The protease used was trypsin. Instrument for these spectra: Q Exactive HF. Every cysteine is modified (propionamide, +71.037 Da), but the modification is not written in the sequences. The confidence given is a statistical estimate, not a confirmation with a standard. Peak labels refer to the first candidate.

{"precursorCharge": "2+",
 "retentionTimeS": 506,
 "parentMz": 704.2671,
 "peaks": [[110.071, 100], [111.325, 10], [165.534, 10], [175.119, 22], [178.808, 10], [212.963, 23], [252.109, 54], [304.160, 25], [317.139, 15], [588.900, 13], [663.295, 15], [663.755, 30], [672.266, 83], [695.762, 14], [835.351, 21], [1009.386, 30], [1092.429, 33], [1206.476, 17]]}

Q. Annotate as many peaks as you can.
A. y1+ 175.119, y2+ 304.160, y5+ 663.295, y8+ 1009.386, b2+ 252.109, y9-CH4SO+ 1092.429, p-CH4SO++ 672.266, imm. H 110.071

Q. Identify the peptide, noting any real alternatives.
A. HNM[Oxidation]CGDTEEER
Match confidence: 0.99
Not ruled out: n/a